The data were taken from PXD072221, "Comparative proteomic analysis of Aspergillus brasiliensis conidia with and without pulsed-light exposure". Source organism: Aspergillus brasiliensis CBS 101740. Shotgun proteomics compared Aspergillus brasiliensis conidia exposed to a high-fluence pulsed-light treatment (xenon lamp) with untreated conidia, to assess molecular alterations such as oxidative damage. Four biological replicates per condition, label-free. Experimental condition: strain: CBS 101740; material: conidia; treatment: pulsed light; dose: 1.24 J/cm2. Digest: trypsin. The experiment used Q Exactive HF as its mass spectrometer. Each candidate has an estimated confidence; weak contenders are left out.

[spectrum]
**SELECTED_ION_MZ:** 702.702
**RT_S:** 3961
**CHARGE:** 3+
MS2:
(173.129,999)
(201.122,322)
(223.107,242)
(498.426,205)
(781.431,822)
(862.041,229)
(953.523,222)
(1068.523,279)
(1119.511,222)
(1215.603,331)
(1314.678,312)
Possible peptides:
1. SLSYEVIVFDTAPTGHTLR, 90%
PTMs: none | Theoretical neutral mass: 2105.0793 Da | Explained intensity: 79% | Protein's organism: Aspergillus brasiliensis | Neutral mass: 2105.084 Da | Residues the ladder does not order: S1-L2, S3-I7, T11-A12, P13-R19
Annotated peaks: a2 173.13; b2 201.12; y7 781.43; y9 953.52; y10 1068.52; y11 1215.60; y12 1314.68